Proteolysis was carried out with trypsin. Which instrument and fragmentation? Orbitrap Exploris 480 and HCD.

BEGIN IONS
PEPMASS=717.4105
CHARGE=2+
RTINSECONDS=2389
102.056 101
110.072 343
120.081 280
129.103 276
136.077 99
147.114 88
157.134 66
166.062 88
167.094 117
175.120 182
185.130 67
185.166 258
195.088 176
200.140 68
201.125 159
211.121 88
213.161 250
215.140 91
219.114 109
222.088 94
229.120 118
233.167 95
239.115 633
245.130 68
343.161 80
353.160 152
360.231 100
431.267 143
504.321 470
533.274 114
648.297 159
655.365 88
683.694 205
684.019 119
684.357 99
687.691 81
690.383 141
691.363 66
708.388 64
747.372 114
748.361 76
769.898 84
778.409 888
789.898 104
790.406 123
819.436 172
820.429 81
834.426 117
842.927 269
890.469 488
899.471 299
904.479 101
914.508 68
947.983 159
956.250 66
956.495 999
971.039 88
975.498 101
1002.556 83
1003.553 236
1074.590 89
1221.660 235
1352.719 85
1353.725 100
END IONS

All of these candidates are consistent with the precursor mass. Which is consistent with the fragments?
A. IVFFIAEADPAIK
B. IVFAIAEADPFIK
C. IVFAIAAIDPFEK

Which one? B, IVFAIAEADPFIK. Per candidate, the matched b and y ions number 5 for A, 11 for B and 9 for C.

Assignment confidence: 0.99
Fragment ions: {"147.114": "y1+", "504.321": "y4+", "690.383": "y6+", "819.436": "y7+", "890.469": "y8+", "1003.553": "y9+", "1074.590": "y10+", "1221.660": "y11+", "213.161": "b2+", "360.231": "b3+", "431.267": "b4+", "129.103": "y1-H2O+", "185.166": "a2+", "102.056": "imm E", "120.081": "imm F"}